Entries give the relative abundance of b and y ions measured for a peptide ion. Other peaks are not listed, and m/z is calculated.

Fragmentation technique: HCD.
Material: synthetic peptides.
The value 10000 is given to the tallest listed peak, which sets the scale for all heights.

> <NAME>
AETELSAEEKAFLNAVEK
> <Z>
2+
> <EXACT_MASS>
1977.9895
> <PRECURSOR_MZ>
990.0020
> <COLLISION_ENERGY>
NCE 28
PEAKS
1. m=1435.743 i=10000 "y13"
2. m=889.962 i=8472 "y16^2"
3. m=276.155 i=4243 "y2"
4. m=774.917 i=4158 "y14^2"
5. m=1348.711 i=4021 "y12"
6. m=147.113 i=3696 "y1"
7. m=1306.616 i=3420 "b12"
8. m=1148.631 i=3403 "y10"
9. m=1277.674 i=3403 "y11"
10. m=891.493 i=3223 "y8"
11. m=431.177 i=3003 "b4"
12. m=560.304 i=2952 "y5"
13. m=802.894 i=2820 "b15^2"
14. m=375.224 i=2209 "y3"
15. m=839.438 i=1947 "y15^2"
16. m=1703.849 i=1885 "b16"
17. m=544.261 i=1818 "b5"
18. m=1159.548 i=1713 "b11"
19. m=820.456 i=1704 "y7"
20. m=1019.588 i=1644 "y9"
21. m=201.087 i=1624 "b2"
//

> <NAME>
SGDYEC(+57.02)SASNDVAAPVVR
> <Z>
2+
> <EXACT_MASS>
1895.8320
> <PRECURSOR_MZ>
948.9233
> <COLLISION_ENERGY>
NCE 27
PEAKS
1. m=470.309 i=10000 "y4"
2. m=612.383 i=4458 "y6"
3. m=1027.553 i=4429 "y10"
4. m=1345.653 i=4341 "y13"
5. m=1185.622 i=4175 "y12"
6. m=1098.590 i=3467 "y11"
7. m=541.346 i=3391 "y5"
8. m=552.194 i=1823 "b5"
9. m=711.451 i=1677 "y7"
10. m=260.088 i=1598 "b3"
11. m=175.119 i=1451 "y1"
12. m=826.478 i=1058 "y8"
13. m=712.224 i=1049 "b6"
14. m=1356.501 i=1046 "b13"
15. m=1427.538 i=953 "b14"
16. m=1474.695 i=939 "y14"
17. m=423.151 i=891 "b4"
18. m=1285.464 i=784 "b12"
19. m=799.256 i=674 "b7"
20. m=905.407 i=607 "y17^2"
//

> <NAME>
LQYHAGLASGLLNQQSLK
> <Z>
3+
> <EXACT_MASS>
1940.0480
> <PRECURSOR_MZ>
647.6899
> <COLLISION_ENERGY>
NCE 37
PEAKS
1. m=717.389 i=10000 "y6"
2. m=830.473 i=6406 "y7"
3. m=998.505 i=4678 "b10"
4. m=783.415 i=4043 "b7"
5. m=670.331 i=3413 "b6"
6. m=613.309 i=3271 "b5"
7. m=347.229 i=3035 "y3"
8. m=147.113 i=2686 "y1"
9. m=854.452 i=2566 "b8"
10. m=542.272 i=2483 "b4"
11. m=1111.589 i=2354 "b11"
12. m=475.287 i=2146 "y4"
13. m=603.346 i=2114 "y5"
14. m=242.150 i=1942 "b2"
15. m=1000.579 i=1050 "y9"
16. m=260.197 i=1035 "y2"
17. m=1087.611 i=737 "y10"
18. m=943.557 i=622 "y8"
19. m=405.213 i=593 "b3"
20. m=941.484 i=561 "b9"
21. m=841.436 i=436 "b16^2"
22. m=499.756 i=402 "b10^2"
23. m=392.211 i=380 "b7^2"
24. m=415.740 i=265 "y7^2"
25. m=335.669 i=264 "b6^2"
26. m=427.730 i=250 "b8^2"
27. m=1158.648 i=193 "y11"
28. m=1224.674 i=159 "b12"
29. m=359.198 i=158 "y6^2"
30. m=471.246 i=142 "b9^2"
//

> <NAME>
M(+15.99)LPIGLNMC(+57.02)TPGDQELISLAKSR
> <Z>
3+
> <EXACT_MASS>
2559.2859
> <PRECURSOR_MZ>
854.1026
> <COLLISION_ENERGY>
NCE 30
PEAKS
1. m=1150.590 i=10000 "y21^2"
2. m=707.388 i=6816 "y13^2"
3. m=261.127 i=5835 "b2"
4. m=1413.770 i=5767 "y13"
5. m=661.399 i=4873 "y6"
6. m=1045.522 i=4426 "y19^2"
7. m=774.483 i=3335 "y7"
8. m=960.469 i=3313 "y17^2"
9. m=461.283 i=2529 "y4"
10. m=175.119 i=2245 "y1"
11. m=837.928 i=1943 "y15^2"
12. m=757.912 i=1738 "y14^2"
13. m=358.180 i=1703 "b3"
14. m=574.367 i=1676 "y5"
15. m=887.567 i=1628 "y8"
16. m=390.246 i=1559 "y3"
17. m=1017.011 i=1313 "y18^2"
18. m=262.151 i=1014 "y2"
//

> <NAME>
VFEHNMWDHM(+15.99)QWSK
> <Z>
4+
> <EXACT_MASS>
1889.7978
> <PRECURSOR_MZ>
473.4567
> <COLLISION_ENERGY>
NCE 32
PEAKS
1. m=505.880 i=10000 "y11^3"
2. m=597.917 i=9678 "y13^3"
3. m=147.113 i=9321 "y1"
4. m=234.145 i=7188 "y2"
5. m=758.316 i=6040 "y11^2"
6. m=758.329 i=6040 "b6"
7. m=416.692 i=5879 "y6^2"
8. m=689.787 i=4956 "y10^2"
9. m=420.224 i=4612 "y3"
10. m=695.318 i=4048 "y5"
11. m=548.283 i=3188 "y4"
12. m=632.766 i=2986 "y9^2"
13. m=567.245 i=2974 "y8^2"
14. m=832.377 i=2343 "y6"
15. m=247.144 i=2240 "b2"
16. m=947.404 i=2205 "y7"
17. m=548.894 i=2195 "y12^3"
18. m=474.206 i=1974 "y7^2"
19. m=627.289 i=927 "b5"
20. m=1133.483 i=915 "y8"
21. m=513.246 i=852 "b4"
22. m=672.268 i=731 "b10^2"
23. m=736.298 i=580 "b11^2"
24. m=314.148 i=554 "b5^2"
25. m=1264.524 i=530 "y9"
26. m=822.838 i=521 "y12^2"
27. m=1378.567 i=422 "y10"
//

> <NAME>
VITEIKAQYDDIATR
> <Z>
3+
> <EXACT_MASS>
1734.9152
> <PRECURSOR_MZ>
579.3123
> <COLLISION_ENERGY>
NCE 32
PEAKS
1. m=762.389 i=10000 "y13^2"
2. m=647.344 i=3545 "y11^2"
3. m=590.801 i=3542 "y10^2"
4. m=1052.501 i=3540 "y9"
5. m=213.160 i=3374 "b2"
6. m=853.405 i=1722 "y7"
7. m=460.288 i=1704 "y4"
8. m=575.315 i=1526 "y5"
9. m=981.464 i=1492 "y8"
10. m=690.342 i=1470 "y6"
11. m=347.204 i=1328 "y3"
12. m=711.865 i=1173 "y12^2"
13. m=818.931 i=927 "y14^2"
14. m=175.119 i=877 "y1"
15. m=1180.596 i=728 "y10"
16. m=276.167 i=405 "y2"
17. m=314.207 i=345 "b3"
18. m=443.250 i=243 "b4"
19. m=638.825 i=224 "b11^2"
20. m=1293.680 i=214 "y11"
21. m=491.235 i=170 "y8^2"
22. m=427.206 i=105 "y7^2"
//

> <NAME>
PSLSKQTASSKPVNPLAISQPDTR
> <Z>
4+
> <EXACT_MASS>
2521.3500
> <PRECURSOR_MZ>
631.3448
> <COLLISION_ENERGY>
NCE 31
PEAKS
1. m=508.279 i=10000 "b15^3"
2. m=703.337 i=8833 "y6"
3. m=887.458 i=7515 "y8"
4. m=488.246 i=7432 "y4"
5. m=713.388 i=6216 "b14^2"
6. m=713.390 i=6216 "y20^3"
7. m=276.167 i=5381 "y2"
8. m=853.975 i=4353 "b17^2"
9. m=816.421 i=4248 "y7"
10. m=569.653 i=3481 "b17^3"
11. m=616.305 i=2499 "y5"
12. m=545.974 i=1647 "b16^3"
13. m=818.457 i=1287 "b16^2"
14. m=475.928 i=1061 "b14^3"
15. m=244.627 i=1046 "y4^2"
16. m=185.092 i=959 "b2"
17. m=656.367 i=760 "b13^2"
18. m=407.227 i=625 "b8^2"
19. m=513.303 i=605 "b5"
20. m=855.463 i=586 "y16^2"
21. m=549.301 i=559 "y10^2"
22. m=813.446 i=553 "b8"
23. m=175.119 i=550 "y1"
24. m=910.517 i=532 "b18^2"
25. m=558.306 i=506 "b11^2"
26. m=636.358 i=487 "b19^3"
27. m=391.194 i=412 "y3"
28. m=298.176 i=400 "b3"
29. m=385.208 i=373 "b4"
30. m=606.833 i=363 "b12^2"
31. m=761.915 i=350 "b15^2"
32. m=408.714 i=322 "y7^2"
33. m=1097.595 i=300 "y10"
34. m=900.479 i=286 "b9"
35. m=641.362 i=273 "b6"
36. m=450.743 i=262 "b9^2"
37. m=742.401 i=257 "y21^3"
38. m=742.409 i=257 "b7"
39. m=352.172 i=206 "y6^2"
40. m=371.708 i=178 "b7^2"
41. m=321.184 i=157 "b6^2"
42. m=494.259 i=131 "b10^2"
//

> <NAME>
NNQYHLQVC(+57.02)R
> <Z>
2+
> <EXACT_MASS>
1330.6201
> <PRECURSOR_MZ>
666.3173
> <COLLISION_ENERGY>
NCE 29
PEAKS
1. m=812.420 i=10000 "y6"
2. m=975.483 i=8975 "y7"
3. m=675.361 i=8408 "y5"
4. m=562.277 i=5825 "y4"
5. m=609.296 i=4241 "y9^2"
6. m=335.150 i=3154 "y2"
7. m=434.218 i=3152 "y3"
8. m=229.093 i=2832 "b2"
9. m=520.215 i=2517 "b4"
10. m=657.274 i=2316 "b5"
11. m=406.713 i=2234 "y6^2"
12. m=552.274 i=2012 "y8^2"
13. m=1103.542 i=1293 "y8"
14. m=175.119 i=1284 "y1"
15. m=488.245 i=786 "y7^2"
16. m=770.358 i=714 "b6"
//

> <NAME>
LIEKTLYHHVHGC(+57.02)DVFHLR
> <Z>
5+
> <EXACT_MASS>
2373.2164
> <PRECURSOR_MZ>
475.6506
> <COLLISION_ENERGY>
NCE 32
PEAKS
1. m=425.262 i=10000 "y3"
2. m=572.330 i=9336 "y4"
3. m=570.772 i=8750 "y9^2"
4. m=630.978 i=7407 "y15^3"
5. m=175.119 i=7212 "y1"
6. m=505.246 i=6880 "y12^3"
7. m=786.426 i=5942 "y6"
8. m=288.203 i=5552 "y2"
9. m=559.600 i=4431 "y13^3"
10. m=688.836 i=4382 "y11^2"
11. m=673.676 i=3733 "y16^3"
12. m=393.716 i=3655 "y6^2"
13. m=213.135 i=3354 "y3^2"
14. m=597.295 i=3308 "y14^3"
15. m=1003.478 i=3193 "y8"
16. m=459.560 i=3079 "y11^3"
17. m=286.669 i=3047 "y4^2"
18. m=757.365 i=2993 "y12^2"
19. m=502.243 i=2915 "y8^2"
20. m=227.175 i=2847 "b2"
21. m=838.897 i=2839 "y13^2"
22. m=620.306 i=2810 "y10^2"
23. m=671.399 i=2542 "y5"
24. m=336.203 i=2426 "y5^2"
25. m=568.616 i=2379 "b14^3"
26. m=946.456 i=1809 "y7"
27. m=716.690 i=1790 "y17^3"
28. m=1140.537 i=1349 "y9"
29. m=380.850 i=1215 "y9^3"
30. m=473.732 i=1032 "y7^2"
31. m=895.439 i=929 "y14^2"
//

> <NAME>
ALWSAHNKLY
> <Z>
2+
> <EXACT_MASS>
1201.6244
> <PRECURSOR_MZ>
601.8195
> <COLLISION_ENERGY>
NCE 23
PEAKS
1. m=511.283 i=10000 "b9^2"
2. m=509.759 i=5557 "y8^2"
3. m=908.474 i=2380 "b8"
4. m=832.431 i=1954 "y7"
5. m=1018.510 i=1831 "y8"
6. m=454.741 i=1674 "b8^2"
7. m=295.165 i=1426 "y2"
8. m=674.362 i=1365 "y5"
9. m=182.081 i=1077 "y1"
10. m=185.128 i=1046 "b2"
11. m=666.336 i=789 "b6"
12. m=566.301 i=745 "y9^2"
13. m=537.303 i=640 "y4"
14. m=1021.558 i=616 "b9"
15. m=371.208 i=553 "b3"
16. m=745.399 i=551 "y6"
17. m=780.379 i=420 "b7"
18. m=458.240 i=363 "b4"
19. m=416.719 i=296 "y7^2"
20. m=423.260 i=257 "y3"
//

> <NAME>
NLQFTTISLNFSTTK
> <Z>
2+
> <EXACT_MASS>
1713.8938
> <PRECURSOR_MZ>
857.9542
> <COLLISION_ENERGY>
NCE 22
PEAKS
1. m=897.468 i=10000 "y8"
2. m=1359.715 i=9565 "y12"
3. m=1212.647 i=8066 "y11"
4. m=744.391 i=7715 "y13^2"
5. m=1010.552 i=5903 "y9"
6. m=356.193 i=5342 "b3"
7. m=1111.599 i=4595 "y10"
8. m=697.352 i=4055 "y6"
9. m=1487.774 i=2725 "y13"
10. m=228.134 i=2622 "b2"
11. m=503.261 i=2445 "b4"
12. m=810.436 i=1506 "y7"
13. m=147.113 i=1417 "y1"
14. m=604.309 i=1145 "b5"
15. m=436.240 i=1075 "y4"
16. m=705.357 i=1021 "b6"
//

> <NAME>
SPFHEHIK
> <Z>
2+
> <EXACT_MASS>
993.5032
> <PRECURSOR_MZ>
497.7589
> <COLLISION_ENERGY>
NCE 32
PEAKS
1. m=147.113 i=10000 "y1"
2. m=454.243 i=9673 "y7^2"
3. m=663.357 i=8979 "y5"
4. m=735.321 i=8359 "b6"
5. m=810.426 i=7949 "y6"
6. m=185.092 i=5718 "b2"
7. m=260.197 i=5166 "y2"
8. m=405.716 i=4524 "y6^2"
9. m=397.256 i=4368 "y3"
10. m=848.405 i=3730 "b7"
11. m=526.298 i=3687 "y4"
12. m=368.164 i=3157 "b6^2"
13. m=598.262 i=2983 "b5"
14. m=332.182 i=2047 "y5^2"
15. m=469.219 i=1991 "b4"
16. m=424.706 i=630 "b7^2"
17. m=907.478 i=269 "y7"
//

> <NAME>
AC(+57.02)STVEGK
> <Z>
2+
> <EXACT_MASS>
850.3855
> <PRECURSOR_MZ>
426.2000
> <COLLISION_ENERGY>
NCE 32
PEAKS
1. m=620.325 i=10000 "y6"
2. m=204.134 i=6260 "y2"
3. m=333.177 i=4270 "y3"
4. m=432.245 i=3333 "y4"
5. m=232.075 i=3079 "b2"
6. m=147.113 i=2617 "y1"
7. m=533.293 i=2323 "y5"
8. m=780.356 i=1481 "y7"
9. m=390.681 i=1091 "y7^2"
//